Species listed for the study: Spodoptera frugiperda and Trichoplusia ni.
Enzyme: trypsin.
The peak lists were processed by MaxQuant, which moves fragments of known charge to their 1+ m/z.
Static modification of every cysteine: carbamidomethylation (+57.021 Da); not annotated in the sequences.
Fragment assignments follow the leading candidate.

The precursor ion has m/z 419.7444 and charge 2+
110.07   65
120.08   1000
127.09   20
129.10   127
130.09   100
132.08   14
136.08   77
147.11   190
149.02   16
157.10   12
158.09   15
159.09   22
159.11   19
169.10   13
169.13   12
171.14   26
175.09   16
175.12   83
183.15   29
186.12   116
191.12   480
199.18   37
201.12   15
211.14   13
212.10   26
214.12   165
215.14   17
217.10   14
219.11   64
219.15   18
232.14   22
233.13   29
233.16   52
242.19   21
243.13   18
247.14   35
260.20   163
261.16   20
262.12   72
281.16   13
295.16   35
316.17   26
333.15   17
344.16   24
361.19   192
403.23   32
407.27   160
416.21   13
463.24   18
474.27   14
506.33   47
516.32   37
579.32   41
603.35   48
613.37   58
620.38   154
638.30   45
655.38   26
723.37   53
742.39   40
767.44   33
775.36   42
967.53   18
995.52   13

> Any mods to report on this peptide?
Nope.

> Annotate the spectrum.
- 147.11: y1+
- 260.20: y2+
- 407.27: y3+
- 506.33: y4+
- 620.38: y5+
- 767.44: y6+
- 219.11: b2+
- 333.15: b3+
- 129.10: y1-H2O+
- 130.09: y1-NH3+
- 242.19: y2-H2O+
- 603.35: y5-NH3+
- 191.12: a2+
- 186.12: internal NV-CO
- 214.12: internal NV
- 219.15: internal VF-CO
- 233.16: internal FL-CO
- 247.14: internal VF
- 261.16: internal FL
- 262.12: internal FN
- 361.19: internal FNV
- 474.27: internal NVFL
- 120.08: imm(F)

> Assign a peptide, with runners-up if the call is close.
{"AFNVFLK": "99%"}